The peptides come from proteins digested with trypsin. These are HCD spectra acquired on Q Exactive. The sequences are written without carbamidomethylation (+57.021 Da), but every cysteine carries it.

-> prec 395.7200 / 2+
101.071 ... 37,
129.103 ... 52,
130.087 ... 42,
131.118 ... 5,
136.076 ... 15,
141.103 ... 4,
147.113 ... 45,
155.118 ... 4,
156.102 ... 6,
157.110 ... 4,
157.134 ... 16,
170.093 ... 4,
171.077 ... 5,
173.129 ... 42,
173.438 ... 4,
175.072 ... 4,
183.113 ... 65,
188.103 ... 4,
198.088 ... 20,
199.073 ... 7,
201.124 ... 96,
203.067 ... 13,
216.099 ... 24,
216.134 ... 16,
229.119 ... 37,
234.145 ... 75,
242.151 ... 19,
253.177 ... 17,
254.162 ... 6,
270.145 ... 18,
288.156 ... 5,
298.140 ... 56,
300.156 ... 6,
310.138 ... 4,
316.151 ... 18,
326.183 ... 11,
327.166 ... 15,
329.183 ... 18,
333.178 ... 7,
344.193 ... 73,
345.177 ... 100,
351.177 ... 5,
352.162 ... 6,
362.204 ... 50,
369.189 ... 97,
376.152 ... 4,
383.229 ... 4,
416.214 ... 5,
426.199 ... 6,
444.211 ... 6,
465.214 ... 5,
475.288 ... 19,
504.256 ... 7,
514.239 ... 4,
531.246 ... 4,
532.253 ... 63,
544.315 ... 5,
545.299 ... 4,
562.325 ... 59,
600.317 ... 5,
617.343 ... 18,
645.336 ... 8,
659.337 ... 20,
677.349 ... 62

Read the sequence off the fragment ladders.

Since the precursor at m/z 395.7200 has charge 2+, its neutral mass is 789.425 Da.

Start at 19.018 (water plus a proton) and follow the y series from the C-terminus:
y1 147.113: +128.095 = K
y2 234.145: +87.032 = S
y3 362.204: +128.059 = Q
y4 475.288: +113.084 = L/I
y5 562.325: +87.037 = S
y6 677.349: +115.024 = D
The last y ion falls 113.08 short of MH+, which corresponds to L/I

b ions: N-terminus first, starting mass one proton (1.007):
b2 229.119: +228.112 = a gap consistent with D + L/I, or E + V, or M + P
b3 316.151: +87.032 = S

The peptide comes out as LDSIQSK, calculated mass 789.423 Da. Telling L from I takes more than these masses.

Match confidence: 0.99
Peak identities:
101.071: imm. Q
129.103: y1-H2O
130.087: y1-NH3
147.113: y1
175.072: DS-CO internal
188.103: QS-CO internal
198.088: QS-H2O internal
201.124: a2
203.067: DS internal
216.099: QS internal
216.134: y2-H2O
229.119: b2
234.145: y2
242.151: IQ internal
288.156: a3
298.140: b3-H2O
316.151: b3
329.183: SIQ internal
344.193: y3-H2O
345.177: y3-NH3
362.204: y3
416.214: SIQS internal
444.211: DSIQ internal
475.288: y4
544.315: y5-H2O
545.299: y5-NH3
562.325: y5
659.337: y6-H2O
677.349: y6